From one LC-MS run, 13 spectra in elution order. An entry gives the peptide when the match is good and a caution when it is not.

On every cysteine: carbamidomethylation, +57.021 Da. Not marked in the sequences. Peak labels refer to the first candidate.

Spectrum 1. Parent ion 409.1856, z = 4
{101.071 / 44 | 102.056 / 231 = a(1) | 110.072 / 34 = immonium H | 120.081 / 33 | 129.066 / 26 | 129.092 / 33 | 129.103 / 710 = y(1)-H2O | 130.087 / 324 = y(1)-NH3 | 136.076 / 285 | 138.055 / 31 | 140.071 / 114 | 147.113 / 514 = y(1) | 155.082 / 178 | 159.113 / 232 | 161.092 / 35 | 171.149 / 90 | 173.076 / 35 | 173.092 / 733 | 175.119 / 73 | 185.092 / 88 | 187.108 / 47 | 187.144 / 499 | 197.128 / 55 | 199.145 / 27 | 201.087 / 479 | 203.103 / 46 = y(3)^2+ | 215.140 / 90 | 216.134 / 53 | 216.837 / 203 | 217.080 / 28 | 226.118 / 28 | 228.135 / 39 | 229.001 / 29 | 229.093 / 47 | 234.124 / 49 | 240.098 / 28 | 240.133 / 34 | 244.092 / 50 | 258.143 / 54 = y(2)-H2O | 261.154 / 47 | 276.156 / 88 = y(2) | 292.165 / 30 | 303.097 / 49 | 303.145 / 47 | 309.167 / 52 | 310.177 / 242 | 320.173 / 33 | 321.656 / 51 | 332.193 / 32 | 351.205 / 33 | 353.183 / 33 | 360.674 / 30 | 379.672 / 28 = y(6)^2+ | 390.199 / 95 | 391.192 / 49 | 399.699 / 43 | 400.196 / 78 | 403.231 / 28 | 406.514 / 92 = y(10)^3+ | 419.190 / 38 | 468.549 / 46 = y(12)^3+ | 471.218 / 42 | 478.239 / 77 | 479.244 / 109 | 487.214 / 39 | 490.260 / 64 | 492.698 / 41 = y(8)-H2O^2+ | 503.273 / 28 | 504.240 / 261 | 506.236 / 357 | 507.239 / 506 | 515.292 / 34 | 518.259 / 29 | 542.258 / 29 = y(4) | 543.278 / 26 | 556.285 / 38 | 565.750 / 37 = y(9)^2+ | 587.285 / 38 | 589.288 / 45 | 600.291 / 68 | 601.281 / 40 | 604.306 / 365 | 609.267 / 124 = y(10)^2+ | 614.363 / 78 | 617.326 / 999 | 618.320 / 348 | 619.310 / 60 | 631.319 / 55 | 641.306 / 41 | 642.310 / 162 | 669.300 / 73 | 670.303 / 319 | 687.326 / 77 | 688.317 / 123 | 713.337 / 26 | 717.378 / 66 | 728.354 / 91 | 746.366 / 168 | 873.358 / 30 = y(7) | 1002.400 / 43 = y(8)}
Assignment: ETSVSKEDTDHEEK (prob. 99%)
Modifications: none; Stretches of unproven order: E1-T2, S3-V4, T9-D10

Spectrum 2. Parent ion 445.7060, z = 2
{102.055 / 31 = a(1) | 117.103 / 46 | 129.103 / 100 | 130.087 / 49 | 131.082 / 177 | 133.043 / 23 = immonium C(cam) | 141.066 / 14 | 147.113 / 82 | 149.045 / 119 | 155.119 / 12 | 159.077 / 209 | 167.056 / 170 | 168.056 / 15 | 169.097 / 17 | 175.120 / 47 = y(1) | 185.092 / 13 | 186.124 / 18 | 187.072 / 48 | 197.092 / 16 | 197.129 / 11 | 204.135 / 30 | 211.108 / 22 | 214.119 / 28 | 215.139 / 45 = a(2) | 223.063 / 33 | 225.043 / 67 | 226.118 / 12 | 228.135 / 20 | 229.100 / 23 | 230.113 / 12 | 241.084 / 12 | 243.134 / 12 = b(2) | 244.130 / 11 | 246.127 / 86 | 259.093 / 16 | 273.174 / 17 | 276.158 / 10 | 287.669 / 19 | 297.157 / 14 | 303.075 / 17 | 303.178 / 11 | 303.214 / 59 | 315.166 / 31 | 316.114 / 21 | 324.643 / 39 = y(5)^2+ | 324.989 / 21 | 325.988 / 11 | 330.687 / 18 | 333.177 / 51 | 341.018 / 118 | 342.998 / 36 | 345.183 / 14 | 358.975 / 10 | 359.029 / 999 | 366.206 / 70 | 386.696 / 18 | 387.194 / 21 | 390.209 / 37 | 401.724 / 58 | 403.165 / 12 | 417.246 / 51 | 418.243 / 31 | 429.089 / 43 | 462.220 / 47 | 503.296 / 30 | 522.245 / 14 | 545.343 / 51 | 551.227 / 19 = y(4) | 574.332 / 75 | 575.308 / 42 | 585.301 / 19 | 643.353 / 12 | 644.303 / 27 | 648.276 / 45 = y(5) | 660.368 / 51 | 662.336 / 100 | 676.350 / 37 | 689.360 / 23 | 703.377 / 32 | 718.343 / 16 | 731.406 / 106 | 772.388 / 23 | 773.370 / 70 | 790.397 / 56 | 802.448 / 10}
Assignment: EIPSCER (prob. 80%)

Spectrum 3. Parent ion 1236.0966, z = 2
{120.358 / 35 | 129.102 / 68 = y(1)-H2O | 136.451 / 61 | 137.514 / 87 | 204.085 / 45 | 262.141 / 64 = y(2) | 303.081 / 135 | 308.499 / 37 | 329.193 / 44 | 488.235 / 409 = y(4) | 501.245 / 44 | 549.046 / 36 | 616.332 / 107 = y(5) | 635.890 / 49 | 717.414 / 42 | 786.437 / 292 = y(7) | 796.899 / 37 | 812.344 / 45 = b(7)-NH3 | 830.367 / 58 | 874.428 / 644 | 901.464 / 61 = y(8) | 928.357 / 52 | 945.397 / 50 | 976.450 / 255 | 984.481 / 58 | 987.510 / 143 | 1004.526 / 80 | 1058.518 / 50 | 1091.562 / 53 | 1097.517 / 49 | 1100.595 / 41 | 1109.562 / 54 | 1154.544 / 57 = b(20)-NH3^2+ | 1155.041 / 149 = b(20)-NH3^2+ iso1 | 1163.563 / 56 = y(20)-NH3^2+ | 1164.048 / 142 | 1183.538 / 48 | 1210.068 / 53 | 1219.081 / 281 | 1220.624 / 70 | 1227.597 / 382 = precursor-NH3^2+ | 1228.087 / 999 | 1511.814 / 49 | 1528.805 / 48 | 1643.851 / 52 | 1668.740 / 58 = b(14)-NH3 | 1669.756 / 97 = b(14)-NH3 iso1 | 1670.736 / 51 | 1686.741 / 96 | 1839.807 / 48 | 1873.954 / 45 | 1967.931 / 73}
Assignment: QVEKNDDDQKIEQDGIKPEDK (prob. 90%)
Modifications: none; Stretches of unproven order: Q1-Q13, G15-I16, P18-E19, D20-K21

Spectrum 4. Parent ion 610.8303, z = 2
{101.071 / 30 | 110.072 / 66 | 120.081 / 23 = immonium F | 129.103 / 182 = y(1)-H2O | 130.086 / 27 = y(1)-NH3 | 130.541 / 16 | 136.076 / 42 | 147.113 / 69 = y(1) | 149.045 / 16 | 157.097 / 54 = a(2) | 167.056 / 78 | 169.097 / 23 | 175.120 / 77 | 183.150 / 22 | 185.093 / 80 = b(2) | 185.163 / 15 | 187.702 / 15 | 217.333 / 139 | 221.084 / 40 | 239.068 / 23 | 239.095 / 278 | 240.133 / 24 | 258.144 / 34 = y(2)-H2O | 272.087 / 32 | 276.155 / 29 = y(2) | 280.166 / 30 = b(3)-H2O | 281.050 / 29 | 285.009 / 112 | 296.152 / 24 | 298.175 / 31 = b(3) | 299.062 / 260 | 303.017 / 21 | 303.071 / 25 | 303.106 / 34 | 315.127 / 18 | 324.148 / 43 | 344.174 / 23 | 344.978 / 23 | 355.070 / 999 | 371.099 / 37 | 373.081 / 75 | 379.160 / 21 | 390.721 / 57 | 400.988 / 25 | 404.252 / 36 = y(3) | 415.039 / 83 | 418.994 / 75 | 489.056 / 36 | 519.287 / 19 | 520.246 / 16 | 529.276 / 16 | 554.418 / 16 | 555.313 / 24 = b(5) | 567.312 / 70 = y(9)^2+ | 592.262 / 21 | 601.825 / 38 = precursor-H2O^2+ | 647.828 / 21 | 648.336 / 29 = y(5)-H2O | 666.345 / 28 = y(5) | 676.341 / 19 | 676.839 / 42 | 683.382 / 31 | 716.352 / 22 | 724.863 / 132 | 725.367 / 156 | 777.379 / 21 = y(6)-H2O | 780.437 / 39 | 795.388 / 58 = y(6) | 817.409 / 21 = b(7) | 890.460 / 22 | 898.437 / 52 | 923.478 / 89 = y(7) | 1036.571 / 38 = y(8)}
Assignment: SPLKEFDKEK (prob. 99%)
Modifications: none; Stretches of unproven order: F6-D7

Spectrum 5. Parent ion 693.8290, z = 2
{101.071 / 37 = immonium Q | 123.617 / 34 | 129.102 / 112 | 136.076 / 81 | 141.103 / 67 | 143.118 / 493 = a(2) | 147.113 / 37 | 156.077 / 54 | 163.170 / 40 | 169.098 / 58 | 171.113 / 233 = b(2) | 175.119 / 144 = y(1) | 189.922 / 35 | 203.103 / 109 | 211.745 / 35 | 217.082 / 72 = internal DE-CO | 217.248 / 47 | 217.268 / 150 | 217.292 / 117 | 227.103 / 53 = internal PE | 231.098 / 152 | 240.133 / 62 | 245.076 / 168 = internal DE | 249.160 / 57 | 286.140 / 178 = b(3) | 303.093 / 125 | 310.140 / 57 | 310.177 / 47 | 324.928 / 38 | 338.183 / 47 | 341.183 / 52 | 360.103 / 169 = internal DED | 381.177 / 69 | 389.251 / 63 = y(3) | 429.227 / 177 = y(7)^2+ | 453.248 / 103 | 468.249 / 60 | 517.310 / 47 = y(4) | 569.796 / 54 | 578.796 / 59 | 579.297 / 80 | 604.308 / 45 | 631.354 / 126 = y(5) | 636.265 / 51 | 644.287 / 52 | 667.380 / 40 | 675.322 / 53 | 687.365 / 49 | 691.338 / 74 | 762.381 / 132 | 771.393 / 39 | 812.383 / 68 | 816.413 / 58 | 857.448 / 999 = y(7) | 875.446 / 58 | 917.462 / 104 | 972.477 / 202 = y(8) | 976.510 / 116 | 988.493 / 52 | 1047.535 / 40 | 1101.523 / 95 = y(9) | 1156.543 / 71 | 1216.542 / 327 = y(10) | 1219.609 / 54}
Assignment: AVDEDPENQTLR (prob. 99%)
Modifications: none; Stretches of unproven order: A1-V2, P6-E7, T10-L11

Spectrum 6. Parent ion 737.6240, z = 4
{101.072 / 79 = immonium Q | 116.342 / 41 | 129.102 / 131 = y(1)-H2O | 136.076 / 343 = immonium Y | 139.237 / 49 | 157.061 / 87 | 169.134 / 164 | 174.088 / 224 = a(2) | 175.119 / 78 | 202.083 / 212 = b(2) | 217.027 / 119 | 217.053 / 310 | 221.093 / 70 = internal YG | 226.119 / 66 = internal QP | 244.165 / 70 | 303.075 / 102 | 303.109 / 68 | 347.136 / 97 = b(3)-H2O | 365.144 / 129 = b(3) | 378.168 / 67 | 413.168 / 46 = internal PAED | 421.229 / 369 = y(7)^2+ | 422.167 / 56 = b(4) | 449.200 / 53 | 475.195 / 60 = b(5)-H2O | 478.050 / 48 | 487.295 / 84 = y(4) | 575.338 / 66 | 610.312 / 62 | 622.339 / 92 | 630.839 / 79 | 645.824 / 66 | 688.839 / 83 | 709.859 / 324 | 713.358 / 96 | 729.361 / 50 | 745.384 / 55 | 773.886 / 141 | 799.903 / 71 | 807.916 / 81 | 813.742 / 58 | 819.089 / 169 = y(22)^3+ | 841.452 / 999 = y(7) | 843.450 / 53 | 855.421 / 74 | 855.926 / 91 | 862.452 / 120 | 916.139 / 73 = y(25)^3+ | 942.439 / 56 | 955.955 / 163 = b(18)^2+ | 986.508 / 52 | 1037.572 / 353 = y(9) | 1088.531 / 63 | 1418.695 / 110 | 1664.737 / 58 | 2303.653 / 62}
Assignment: NSYGAPAEDIKHNQVSAQPVPQEPSRK (prob. 90%)
Modifications: none; Stretches of unproven order: N1-S2, P6-Q18, P19-V20, P21-E23, P24-K27

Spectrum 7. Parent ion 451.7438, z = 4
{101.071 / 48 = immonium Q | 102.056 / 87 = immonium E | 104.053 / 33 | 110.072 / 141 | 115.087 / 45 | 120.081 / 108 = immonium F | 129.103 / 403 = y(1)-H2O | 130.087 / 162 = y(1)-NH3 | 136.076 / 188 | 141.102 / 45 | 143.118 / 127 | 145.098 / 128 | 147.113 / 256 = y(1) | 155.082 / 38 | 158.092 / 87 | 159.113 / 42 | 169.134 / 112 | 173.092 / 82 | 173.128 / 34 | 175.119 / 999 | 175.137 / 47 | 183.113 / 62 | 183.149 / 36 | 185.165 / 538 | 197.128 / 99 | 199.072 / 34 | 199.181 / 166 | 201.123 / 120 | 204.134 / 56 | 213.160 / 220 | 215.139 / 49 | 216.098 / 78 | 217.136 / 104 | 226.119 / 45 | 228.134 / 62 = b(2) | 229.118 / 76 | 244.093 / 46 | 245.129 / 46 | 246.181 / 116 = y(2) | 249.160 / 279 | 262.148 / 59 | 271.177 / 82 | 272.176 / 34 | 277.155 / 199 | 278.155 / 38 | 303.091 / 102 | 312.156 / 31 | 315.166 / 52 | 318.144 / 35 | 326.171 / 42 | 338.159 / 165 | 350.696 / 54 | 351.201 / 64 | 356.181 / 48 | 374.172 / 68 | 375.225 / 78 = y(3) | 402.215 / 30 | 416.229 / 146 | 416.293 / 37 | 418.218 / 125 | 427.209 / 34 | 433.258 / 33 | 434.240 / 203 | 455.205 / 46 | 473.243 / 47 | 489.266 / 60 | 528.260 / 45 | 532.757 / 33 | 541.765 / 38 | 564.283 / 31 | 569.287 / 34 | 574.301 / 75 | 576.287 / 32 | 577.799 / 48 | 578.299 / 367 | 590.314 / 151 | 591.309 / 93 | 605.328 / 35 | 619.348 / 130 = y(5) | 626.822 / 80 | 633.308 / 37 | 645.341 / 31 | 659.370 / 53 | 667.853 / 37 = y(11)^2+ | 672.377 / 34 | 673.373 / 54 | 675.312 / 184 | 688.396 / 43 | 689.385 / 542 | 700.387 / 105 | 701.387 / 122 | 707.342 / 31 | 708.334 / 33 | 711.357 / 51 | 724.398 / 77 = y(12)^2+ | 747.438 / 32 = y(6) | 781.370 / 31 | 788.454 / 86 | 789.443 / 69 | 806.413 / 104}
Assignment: LNEIDKESQKPFEVK (prob. 90%)
Modifications: none; Stretches of unproven order: L1-N2, D5-Q9, P11-F12

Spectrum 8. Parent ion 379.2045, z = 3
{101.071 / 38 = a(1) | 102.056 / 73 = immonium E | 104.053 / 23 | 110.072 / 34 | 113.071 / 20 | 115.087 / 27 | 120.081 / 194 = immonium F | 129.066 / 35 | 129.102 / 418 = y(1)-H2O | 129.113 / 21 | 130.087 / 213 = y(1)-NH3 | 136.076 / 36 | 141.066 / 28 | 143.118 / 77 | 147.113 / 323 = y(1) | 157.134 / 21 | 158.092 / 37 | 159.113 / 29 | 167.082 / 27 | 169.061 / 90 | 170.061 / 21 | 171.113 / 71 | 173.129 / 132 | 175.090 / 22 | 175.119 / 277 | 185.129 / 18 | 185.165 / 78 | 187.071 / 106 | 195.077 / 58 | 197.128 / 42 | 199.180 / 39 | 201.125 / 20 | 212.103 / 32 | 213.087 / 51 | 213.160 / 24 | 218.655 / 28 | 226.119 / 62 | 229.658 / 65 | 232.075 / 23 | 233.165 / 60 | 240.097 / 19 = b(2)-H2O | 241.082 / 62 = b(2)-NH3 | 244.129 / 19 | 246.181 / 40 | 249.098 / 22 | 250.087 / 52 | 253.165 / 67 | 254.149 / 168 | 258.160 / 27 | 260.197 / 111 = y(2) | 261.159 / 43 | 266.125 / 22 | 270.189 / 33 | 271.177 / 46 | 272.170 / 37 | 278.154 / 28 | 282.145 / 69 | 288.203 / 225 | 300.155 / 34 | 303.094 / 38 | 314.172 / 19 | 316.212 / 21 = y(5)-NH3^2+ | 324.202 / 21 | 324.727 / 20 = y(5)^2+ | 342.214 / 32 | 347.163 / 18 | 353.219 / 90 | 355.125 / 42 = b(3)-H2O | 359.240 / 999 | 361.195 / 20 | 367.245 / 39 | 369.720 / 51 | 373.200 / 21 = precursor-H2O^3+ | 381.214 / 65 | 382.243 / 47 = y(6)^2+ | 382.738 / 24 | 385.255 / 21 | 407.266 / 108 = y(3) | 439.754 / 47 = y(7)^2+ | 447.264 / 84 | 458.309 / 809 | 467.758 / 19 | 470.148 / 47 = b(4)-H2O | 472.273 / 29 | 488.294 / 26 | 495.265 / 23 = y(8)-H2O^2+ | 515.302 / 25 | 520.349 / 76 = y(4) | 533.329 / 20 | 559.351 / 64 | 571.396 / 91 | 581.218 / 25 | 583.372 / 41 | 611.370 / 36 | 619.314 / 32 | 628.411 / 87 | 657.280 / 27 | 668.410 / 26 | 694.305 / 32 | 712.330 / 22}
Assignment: QEDDKLFLK (prob. 99%)
Modifications: none; Stretches of unproven order: Q1-E2

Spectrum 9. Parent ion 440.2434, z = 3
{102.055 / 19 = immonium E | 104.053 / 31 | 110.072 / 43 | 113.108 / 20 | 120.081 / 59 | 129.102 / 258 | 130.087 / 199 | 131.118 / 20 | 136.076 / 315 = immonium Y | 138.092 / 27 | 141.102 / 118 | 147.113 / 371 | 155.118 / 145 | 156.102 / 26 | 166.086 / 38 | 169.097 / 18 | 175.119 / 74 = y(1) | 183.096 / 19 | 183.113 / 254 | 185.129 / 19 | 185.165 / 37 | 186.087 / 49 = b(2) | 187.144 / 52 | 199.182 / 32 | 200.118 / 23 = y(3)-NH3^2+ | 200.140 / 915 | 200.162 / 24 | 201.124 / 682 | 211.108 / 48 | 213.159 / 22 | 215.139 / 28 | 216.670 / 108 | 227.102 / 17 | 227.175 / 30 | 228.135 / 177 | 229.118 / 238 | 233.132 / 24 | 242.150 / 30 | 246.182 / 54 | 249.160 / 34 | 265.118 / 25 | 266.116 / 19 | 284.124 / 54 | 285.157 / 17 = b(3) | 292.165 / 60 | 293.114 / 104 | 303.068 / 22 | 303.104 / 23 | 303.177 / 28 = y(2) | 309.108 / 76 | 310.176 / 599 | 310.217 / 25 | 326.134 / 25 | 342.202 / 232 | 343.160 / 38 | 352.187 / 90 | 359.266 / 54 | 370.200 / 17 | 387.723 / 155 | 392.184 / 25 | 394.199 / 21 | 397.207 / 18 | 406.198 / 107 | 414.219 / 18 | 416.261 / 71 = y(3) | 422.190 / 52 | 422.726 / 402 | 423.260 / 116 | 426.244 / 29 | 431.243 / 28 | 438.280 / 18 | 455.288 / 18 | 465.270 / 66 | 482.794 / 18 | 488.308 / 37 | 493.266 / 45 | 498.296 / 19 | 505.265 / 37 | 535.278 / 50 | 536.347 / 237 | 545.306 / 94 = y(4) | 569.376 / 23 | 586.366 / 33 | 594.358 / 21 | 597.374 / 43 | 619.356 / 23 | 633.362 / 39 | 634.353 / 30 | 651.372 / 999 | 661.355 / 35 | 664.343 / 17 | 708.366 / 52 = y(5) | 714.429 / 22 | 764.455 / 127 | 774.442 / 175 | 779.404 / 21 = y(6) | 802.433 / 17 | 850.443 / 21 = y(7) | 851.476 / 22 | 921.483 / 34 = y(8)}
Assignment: GQVLAAAYELQR (prob. 90%)
Modifications: none; Stretches of unproven order: G1-Q2
Probably co-isolated: NLDLLYK, charge 2, m/z 439.75; its peaks: 147.113 is y(1), 228.135 is b(2), 310.176 is y(2), 343.160 is b(3), 423.260 is y(3), 536.347 is y(4), 651.372 is y(5), 764.455 is y(6)

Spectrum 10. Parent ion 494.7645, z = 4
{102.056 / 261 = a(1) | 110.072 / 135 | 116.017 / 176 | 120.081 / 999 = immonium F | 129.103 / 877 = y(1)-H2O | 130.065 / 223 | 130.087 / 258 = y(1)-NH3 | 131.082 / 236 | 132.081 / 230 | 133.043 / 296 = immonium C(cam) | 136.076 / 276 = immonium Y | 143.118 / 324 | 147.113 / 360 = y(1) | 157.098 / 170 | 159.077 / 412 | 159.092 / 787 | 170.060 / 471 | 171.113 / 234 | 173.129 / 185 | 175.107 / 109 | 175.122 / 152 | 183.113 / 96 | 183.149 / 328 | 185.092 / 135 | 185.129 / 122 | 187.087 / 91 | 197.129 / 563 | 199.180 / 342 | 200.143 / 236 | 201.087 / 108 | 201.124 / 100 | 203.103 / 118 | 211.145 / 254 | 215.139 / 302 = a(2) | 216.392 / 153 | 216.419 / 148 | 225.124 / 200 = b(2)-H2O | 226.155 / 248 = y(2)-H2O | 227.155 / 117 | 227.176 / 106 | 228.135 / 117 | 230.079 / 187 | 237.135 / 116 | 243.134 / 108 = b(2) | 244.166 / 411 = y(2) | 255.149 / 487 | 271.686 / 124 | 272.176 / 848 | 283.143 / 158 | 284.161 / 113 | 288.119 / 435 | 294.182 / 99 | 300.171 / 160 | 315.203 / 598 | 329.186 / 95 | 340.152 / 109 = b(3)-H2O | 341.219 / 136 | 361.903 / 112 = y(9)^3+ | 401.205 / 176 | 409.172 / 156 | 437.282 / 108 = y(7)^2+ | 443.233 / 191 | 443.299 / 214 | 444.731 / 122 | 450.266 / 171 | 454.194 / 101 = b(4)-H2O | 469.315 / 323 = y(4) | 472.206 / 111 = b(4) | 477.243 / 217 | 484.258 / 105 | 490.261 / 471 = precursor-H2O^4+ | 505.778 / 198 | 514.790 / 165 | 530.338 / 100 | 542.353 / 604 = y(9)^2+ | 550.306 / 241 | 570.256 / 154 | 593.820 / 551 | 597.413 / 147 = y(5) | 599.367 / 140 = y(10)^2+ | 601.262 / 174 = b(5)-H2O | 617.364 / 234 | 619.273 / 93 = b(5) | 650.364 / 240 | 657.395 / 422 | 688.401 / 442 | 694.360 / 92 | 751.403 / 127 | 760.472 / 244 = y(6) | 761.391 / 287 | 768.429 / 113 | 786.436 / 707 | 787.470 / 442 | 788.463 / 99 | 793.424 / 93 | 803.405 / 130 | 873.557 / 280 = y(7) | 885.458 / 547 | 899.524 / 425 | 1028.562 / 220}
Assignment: ELDNFCNPIIYKPKPK (prob. 99%)
Modifications: only the fixed ones; Stretches of unproven order: E1-L2, D3-N4, P8-I9, P13-K14

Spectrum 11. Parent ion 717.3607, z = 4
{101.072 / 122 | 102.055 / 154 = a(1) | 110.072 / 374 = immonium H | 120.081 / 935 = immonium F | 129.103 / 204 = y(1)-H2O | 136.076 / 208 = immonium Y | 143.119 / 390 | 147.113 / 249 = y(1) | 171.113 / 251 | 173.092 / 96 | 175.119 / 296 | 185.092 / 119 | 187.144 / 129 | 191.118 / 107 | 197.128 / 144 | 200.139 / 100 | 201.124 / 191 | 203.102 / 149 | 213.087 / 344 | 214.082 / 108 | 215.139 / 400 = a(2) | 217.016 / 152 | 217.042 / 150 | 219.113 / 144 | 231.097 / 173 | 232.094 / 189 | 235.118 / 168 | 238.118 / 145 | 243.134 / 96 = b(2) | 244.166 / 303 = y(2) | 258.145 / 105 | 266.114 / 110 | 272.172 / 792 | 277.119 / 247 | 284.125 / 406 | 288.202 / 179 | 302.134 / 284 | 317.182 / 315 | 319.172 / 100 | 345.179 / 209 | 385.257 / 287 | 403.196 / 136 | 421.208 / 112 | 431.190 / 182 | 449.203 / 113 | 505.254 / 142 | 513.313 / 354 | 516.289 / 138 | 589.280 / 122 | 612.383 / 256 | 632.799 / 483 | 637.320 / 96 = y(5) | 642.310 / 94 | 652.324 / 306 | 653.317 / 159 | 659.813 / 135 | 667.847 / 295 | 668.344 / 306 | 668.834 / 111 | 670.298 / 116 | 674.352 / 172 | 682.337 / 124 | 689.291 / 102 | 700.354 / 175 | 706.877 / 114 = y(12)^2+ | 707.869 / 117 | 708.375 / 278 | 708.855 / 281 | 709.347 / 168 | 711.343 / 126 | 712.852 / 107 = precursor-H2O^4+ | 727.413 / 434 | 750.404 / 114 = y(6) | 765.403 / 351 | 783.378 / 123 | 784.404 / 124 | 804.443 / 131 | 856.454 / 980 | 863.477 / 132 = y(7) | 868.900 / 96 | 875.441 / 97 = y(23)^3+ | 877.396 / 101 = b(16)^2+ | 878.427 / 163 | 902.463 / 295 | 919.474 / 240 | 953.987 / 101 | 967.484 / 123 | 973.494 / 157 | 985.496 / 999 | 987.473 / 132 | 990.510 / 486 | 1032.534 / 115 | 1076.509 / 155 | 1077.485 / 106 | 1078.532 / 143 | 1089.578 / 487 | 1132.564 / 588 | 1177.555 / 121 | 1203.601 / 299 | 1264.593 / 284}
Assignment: ELESAHHPFTAPHPSDIHLLYTEPK (prob. 90%)
Modifications: none; Stretches of unproven order: E1-L2, E3-H13, P14-D16, I17-H18, Y21-E23
Probably co-isolated: ETAFEEDVQLPR, charge 2, m/z 717.35; its peaks: 175.119 is y(1), 231.097 is b(2), 272.172 is y(2), 302.134 is b(3), 385.257 is y(3), 449.203 is b(4), 513.313 is y(4), 612.383 is y(5), 727.413 is y(6), 856.454 is y(7), 985.496 is y(8), 1132.564 is y(9), 1203.601 is y(10)

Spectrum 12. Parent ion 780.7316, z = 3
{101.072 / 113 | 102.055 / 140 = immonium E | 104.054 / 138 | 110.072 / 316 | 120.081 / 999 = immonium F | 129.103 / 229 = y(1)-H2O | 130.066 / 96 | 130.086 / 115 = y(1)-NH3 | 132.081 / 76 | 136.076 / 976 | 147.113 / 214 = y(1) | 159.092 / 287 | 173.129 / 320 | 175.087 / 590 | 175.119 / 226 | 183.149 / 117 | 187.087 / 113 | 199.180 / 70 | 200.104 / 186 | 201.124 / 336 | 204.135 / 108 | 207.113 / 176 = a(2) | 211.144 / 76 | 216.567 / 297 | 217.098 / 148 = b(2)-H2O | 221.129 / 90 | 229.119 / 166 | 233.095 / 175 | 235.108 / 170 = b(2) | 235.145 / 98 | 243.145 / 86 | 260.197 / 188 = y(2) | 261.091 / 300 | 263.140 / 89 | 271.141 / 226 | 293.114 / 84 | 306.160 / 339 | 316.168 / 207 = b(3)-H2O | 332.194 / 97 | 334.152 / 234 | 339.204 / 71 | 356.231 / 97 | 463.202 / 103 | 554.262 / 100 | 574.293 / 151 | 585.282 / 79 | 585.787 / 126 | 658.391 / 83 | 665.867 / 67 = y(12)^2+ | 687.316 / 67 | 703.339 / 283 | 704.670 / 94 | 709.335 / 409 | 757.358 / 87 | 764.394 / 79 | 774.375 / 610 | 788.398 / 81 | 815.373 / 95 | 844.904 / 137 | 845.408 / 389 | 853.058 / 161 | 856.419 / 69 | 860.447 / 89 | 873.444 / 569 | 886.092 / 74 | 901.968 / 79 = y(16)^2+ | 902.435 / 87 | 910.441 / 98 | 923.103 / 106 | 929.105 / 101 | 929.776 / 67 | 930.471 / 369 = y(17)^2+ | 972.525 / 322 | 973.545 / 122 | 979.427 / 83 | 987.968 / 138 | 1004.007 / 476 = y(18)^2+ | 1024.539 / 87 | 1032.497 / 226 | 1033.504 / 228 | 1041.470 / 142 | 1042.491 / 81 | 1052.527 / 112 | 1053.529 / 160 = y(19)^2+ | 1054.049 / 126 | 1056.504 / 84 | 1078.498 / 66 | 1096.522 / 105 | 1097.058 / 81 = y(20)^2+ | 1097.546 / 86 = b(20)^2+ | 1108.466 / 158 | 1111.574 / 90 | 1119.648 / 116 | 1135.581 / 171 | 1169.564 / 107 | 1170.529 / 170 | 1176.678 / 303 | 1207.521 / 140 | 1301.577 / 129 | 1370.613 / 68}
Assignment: FSVFGIDEDERNVSTGVVELK (prob. 90%)
Modifications: none; Stretches of unproven order: I6-D9, E10-E19
Probably co-isolated: SLDWNAEYEVYVVAENQQGK, charge 3, m/z 781.37; its peaks: 201.124 is b(2), 204.135 is y(2), 332.194 is y(3), 574.293 is y(5), 703.339 is y(6), 774.375 is y(7), 873.444 is y(8), 1108.466 is b(9), 1135.581 is y(10), 1207.521 is b(10)

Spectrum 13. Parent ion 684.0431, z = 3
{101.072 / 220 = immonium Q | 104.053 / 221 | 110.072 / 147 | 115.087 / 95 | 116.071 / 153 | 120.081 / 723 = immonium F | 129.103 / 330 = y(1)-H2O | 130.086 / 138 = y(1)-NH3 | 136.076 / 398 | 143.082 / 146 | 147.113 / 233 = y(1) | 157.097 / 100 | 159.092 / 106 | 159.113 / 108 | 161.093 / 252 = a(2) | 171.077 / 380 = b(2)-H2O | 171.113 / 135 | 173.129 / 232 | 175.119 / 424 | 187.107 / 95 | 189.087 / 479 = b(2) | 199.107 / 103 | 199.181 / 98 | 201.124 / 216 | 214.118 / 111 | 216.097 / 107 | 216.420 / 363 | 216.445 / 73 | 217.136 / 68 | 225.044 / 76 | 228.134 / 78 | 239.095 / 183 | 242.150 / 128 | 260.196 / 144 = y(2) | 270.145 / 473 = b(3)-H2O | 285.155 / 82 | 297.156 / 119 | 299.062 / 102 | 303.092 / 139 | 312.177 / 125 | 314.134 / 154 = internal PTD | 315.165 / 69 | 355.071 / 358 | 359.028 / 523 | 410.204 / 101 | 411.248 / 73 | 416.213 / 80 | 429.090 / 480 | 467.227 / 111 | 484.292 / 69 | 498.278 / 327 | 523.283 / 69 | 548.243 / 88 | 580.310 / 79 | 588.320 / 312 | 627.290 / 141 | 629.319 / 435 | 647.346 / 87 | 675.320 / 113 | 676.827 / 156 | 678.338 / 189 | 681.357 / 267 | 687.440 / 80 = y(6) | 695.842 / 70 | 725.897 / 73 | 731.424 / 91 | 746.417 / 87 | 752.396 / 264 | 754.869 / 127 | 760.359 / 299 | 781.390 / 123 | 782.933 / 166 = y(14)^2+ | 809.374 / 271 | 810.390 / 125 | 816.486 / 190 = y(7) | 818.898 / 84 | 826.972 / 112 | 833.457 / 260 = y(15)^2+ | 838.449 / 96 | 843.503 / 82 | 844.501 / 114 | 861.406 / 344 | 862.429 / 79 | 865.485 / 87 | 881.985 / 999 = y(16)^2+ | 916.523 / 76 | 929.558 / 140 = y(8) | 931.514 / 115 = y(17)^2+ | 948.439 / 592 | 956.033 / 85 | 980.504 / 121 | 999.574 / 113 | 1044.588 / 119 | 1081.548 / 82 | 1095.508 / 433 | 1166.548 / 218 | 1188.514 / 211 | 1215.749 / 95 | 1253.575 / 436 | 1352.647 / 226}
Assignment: STVPTDFSSAKIEVSQLLK (prob. 99%)
Modifications: none; Stretches of unproven order: S1-T2, D6-K11, V14-L17
Probably co-isolated: LSNTQGVVSAFSTMMSVHR, charge 3, m/z 684.67; its peaks: 175.119 is y(1), 201.124 is b(2), 312.177 is y(2), 315.165 is b(3), 411.248 is y(3), 416.213 is b(4), 498.278 is y(4), 629.319 is y(5), 760.359 is y(6), 861.406 is y(7), 948.439 is y(8), 1095.508 is y(9), 1166.548 is y(10), 1253.575 is y(11), 1352.647 is y(12)

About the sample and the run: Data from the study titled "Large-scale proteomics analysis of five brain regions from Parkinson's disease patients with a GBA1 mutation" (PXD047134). Organism(s): Homo sapiens. Enzyme used for proteolysis: trypsin. MS2 spectra: HCD, acquired on Q Exactive HF.